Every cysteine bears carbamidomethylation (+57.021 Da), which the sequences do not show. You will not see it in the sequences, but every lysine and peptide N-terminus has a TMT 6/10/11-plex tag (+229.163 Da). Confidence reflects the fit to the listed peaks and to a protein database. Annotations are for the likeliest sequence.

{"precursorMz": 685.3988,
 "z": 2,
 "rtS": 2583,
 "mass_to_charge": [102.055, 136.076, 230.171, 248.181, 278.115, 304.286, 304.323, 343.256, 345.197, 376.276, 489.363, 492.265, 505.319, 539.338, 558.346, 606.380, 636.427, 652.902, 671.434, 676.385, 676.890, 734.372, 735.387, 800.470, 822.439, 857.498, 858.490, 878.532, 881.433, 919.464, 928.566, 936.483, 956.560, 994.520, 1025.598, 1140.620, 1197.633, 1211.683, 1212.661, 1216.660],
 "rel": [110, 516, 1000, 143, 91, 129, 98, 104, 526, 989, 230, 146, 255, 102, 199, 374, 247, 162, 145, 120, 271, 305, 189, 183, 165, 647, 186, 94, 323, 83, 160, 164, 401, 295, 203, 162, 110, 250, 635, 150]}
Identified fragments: y1 at 376.276 | y2 at 489.363 | y3 at 636.427 | y5 at 878.532 | y6 at 1025.598 | b1 at 345.197 | b2 at 492.265 | b4 at 734.372 | b5 at 881.433 | b6 at 994.520 | precursor-18^2 at 676.385 | precursor-17^2 at 676.890 | cleaved tag at 230.171
Peptide: DFNQFIK, probability 99%
Share of listed intensity explained: 45%
Neutral mass: 1368.783 Da
Residues the ladder does not order: N3-Q4
Likely co-fragmented peptide: LTNLEGVYNSETEK, 3+, precursor 685.71. Ions: y2 at 505.319 | b3 at 558.346 | b4 at 671.434 | b5 at 800.470 | y5 at 822.439 | b6 at 857.498 | y6 at 936.483 | b7 at 956.560

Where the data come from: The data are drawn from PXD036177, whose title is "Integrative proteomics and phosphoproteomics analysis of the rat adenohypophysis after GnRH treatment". This sample is of Rattus norvegicus origin. Sample details: material: adenohypophysis; multiplexed conditions: negative control and GnRH (gonadorelin) treated. Peptides were produced with trypsin as the protease. Recorded with HCD fragmentation (instrument: Q Exactive HF).